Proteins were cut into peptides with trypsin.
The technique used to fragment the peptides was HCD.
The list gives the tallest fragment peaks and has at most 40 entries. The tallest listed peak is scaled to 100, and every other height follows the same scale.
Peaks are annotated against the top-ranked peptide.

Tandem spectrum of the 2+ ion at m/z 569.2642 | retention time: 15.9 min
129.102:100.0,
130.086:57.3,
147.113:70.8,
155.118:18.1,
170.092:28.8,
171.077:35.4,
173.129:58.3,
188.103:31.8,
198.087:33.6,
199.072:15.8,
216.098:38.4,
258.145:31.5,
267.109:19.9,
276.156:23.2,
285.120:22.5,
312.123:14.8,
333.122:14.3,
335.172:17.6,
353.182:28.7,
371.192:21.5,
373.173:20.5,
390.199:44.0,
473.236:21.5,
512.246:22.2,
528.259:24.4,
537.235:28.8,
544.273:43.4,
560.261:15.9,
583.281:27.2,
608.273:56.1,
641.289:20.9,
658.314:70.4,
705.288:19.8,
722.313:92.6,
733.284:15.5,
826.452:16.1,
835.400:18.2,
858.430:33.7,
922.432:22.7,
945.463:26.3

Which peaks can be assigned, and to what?
147.113 y1 +K, 276.156 y2 +E, 390.199 y3 +N, 537.235 y4 +M(+15.99), 608.273 y5 +A, 722.313 y6 +N, 835.400 y7 +I, 922.432 y8 +S, 216.098 b2 +QS, 129.102 y1-H2O, 130.086 y1-NH3, 258.145 y2-H2O, 373.173 y3-NH3, 473.236 y4-CH4SO, 544.273 y5-CH4SO, 658.314 y6-CH4SO, 705.288 y6-NH3, 858.430 y8-CH4SO, 945.463 y9-CH4SO, 198.087 b2-H2O, 199.072 b2-NH3, 285.120 b3-H2O, 512.246 b5-H2O, 583.281 b6-H2O, 188.103 a2, 560.261 precursor-H2O++, 333.122 internal NAM(+15.99)

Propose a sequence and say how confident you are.
QSSINAM(+15.99)NEK
Estimated confidence: firm, 99%
Alternatives: n/a

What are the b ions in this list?
b2.